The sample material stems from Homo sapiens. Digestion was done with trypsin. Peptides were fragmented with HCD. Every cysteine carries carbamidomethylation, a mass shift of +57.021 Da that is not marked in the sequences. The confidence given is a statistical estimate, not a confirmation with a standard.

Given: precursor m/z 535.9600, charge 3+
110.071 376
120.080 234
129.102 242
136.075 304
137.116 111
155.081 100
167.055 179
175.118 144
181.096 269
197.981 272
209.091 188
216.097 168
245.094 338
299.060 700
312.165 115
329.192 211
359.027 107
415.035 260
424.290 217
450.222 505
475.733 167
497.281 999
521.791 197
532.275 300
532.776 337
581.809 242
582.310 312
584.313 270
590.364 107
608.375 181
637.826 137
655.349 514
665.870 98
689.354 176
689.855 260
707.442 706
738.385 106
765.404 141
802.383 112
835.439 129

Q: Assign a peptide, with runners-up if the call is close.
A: KPVVPSVPM[Oxidation]ASPAPGR [0.99]

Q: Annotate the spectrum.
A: y1 175.118; y3 329.192; y5 497.281; y6 584.313; y7 655.349; y8 802.383; y9(2+) 450.222; b4 424.290; b6 608.375; b7 707.442; y3-NH3 312.165; y8-CH4SO 738.385; y9-CH4SO 835.439; b6-H2O 590.364

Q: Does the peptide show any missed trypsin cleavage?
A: No missed sites.

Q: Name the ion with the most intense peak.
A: You are looking at y5 at m/z 497.281, which corresponds to the last 5 residues (PAPGR), charge 1+.

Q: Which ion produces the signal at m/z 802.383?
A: The identity of the m/z 802.383 peak is y8: the last 8 residues (MASPAPGR), charge 1+.

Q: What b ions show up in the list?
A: b4, b6 and b7.